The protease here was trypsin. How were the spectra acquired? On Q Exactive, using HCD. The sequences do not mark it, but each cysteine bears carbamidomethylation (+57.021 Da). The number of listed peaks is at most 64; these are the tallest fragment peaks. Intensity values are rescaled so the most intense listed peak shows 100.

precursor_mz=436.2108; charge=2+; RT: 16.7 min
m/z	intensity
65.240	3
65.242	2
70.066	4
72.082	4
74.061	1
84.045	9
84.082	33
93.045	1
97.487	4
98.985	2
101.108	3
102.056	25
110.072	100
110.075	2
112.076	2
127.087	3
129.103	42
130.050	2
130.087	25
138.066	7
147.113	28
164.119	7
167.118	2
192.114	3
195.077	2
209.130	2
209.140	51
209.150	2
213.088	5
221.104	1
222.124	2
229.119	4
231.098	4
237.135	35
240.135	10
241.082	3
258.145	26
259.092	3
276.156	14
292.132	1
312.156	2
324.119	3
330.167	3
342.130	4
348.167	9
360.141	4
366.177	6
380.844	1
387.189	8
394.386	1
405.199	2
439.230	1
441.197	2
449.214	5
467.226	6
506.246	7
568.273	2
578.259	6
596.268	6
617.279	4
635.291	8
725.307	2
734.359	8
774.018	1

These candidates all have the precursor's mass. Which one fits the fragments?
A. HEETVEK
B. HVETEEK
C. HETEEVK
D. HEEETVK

Answer: B
The number of matched b and y ions is 5 for A, 11 for B, 3 for C and 3 for D.

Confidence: 90%
Ion assignments: 72.082 is immonium V; 74.061 is immonium T; 84.045 is immonium E-H2O; 84.082 is immonium K-NH3; 101.108 is immonium K; 102.056 is immonium E; 110.072 is immonium H; 129.103 is y(1)-H2O; 130.087 is y(1)-NH3; 147.113 is y(1); 209.140 is a(2); 213.088 is int(ET-H2O); 229.119 is int(VE); 231.098 is int(ET); 237.135 is b(2); 241.082 is int(EE-H2O); 258.145 is y(2)-H2O; 259.092 is int(EE); 276.156 is y(2); 312.156 is int(VET-H2O); 330.167 is int(VET); 342.130 is int(ETE-H2O); 348.167 is b(3)-H2O; 360.141 is int(ETE); 366.177 is b(3); 387.189 is y(3)-H2O; 405.199 is y(3); 439.230 is a(4); 449.214 is b(4)-H2O; 467.226 is b(4); 506.246 is y(4); 568.273 is a(5); 578.259 is b(5)-H2O; 596.268 is b(5); 617.279 is y(5)-H2O; 635.291 is y(5); 725.307 is b(6); 734.359 is y(6)